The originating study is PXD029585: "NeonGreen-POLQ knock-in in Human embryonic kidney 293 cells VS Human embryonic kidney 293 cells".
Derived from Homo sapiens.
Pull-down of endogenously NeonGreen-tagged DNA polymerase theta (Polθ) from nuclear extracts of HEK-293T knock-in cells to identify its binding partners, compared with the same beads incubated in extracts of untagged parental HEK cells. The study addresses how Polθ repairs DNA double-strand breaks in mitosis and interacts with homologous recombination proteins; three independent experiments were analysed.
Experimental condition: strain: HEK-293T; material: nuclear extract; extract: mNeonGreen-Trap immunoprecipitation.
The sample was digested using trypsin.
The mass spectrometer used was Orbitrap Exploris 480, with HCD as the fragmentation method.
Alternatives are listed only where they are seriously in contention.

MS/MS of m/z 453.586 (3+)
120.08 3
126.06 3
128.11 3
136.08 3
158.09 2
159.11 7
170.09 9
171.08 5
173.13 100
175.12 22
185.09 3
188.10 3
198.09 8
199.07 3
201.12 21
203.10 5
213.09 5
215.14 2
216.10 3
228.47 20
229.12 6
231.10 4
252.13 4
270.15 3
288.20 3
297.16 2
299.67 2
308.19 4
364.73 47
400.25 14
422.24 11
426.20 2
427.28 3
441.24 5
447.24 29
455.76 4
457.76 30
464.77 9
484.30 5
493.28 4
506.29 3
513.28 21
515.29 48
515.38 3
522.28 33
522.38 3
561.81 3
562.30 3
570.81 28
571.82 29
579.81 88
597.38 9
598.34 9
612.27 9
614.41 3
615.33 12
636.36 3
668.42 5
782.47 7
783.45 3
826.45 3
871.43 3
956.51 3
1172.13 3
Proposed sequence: SLETENAGLRLR (confidence 99%)
Mods: none | Chemical formula: C56H99N19O20 | Calculated mass: 1357.7314 Da | Matched intensity: 51% | Cleavages seen: 8 of 11 | Protein match: Prelamin-A/C (LMNA, P02545) | Position in protein: 51-62
Fragment annotation: {"y1-NH3": 158.09, "a2": 173.13, "y1": 175.12, "b2": 201.12, "internal-ET-CO": 203.10, "internal-ET-H2O": 213.09, "internal-ET": 231.10, "y2": 288.20, "y7++": 400.25, "y3-NH3": 427.28, "y8-H2O++": 455.76, "y8++": 464.77, "y9-H2O++": 506.29, "y9++": 515.29, "y10-H2O++": 570.81, "y10++": 579.81, "y5-NH3": 597.38, "y5": 614.41, "y11++": 636.36, "y6-NH3": 668.42, "y7-NH3": 782.47}